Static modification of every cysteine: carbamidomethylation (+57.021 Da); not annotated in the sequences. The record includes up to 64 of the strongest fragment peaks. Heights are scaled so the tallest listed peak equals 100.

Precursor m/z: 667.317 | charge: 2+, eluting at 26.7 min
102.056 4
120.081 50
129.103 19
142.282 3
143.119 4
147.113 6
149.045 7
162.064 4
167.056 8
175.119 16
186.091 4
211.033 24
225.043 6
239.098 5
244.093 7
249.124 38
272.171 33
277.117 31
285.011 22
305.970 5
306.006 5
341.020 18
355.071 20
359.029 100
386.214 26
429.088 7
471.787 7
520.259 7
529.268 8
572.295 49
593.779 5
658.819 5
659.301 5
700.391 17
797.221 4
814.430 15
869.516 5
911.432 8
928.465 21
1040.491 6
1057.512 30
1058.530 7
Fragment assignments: 175.119: y1 +R | 272.171: y2 +P | 386.214: y3 +N | 572.295: y4 +W | 700.391: y5 +K | 814.430: y6 +N | 928.465: y7 +N | 1057.512: y8 +E | 529.268: y8^2 | 593.779: y9^2 +E | 277.117: b2 +FE | 911.432: y7-17 | 1040.491: y8-17 | 520.259: y8-18^2 | 249.124: a2 | 244.093: internal EN | 102.056: E immonium | 120.081: F immonium
Possible peptides:
1) FEENNKWNPR [99%]
Modifications: none | Explained intensity: 55% | Backbone bonds with an ion: 9 of 9 | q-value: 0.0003 | From protein: Penicillin-binding protein 1A (CD630_07810, Q189X7) | Residues: 519-528 | Organism: Clostridioides difficile | Order taken from the database: none

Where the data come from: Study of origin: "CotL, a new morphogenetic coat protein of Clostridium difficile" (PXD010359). In terms of species, the sample is from Clostridioides difficile 630. Sample details: strain: 630; material: spores; extract: total spore proteins, urea 8 M. The proteins underwent trypsin digestion. These are HCD spectra acquired on Q Exactive HF.